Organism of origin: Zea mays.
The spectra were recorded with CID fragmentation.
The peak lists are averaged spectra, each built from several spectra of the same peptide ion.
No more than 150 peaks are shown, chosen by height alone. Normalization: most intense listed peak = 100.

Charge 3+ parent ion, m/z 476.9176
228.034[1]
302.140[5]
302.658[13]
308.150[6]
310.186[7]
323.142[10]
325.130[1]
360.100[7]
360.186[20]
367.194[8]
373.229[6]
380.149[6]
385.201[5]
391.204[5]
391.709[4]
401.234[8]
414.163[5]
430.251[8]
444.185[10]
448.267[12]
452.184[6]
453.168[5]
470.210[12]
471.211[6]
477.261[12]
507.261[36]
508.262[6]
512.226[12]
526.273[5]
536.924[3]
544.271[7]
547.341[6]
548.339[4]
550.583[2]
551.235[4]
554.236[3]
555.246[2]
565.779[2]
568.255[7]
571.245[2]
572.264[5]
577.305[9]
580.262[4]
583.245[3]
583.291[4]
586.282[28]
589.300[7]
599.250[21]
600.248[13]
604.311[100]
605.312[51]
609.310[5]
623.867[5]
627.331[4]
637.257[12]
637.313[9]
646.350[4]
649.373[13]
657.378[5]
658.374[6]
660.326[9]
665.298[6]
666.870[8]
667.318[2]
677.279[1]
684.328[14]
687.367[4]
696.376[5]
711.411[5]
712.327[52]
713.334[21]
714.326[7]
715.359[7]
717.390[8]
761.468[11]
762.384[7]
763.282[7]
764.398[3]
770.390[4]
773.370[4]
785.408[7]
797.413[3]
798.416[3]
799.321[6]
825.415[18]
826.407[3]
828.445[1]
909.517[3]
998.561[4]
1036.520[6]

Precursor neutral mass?
1427.731 Da, where the mass equals 3 times (m/z − 1.00728).

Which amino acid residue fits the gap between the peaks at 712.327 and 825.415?
For a gap of 113.088, the match is leucine or isoleucine (L/I), with residue mass 113.084.

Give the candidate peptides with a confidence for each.
GQHFELLPFGAGR, near certain

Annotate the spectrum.
302.658	y6^2
323.142	b3
470.210	b4
471.211	b4+i
507.261	y5
508.262	y5+i
526.273	b9-18^2
599.250	b5
600.248	b5+i
604.311	y6
605.312	y6+i
684.328	a6
712.327	b6
713.334	b6+i
714.326	b6+2i
717.390	y7
797.413	a7
798.416	a7+i
825.415	b7
826.407	b7+i

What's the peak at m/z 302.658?
The ion at m/z 302.658 is y6^2, corresponding to the last 6 residues (PFGAGR), charge 2+.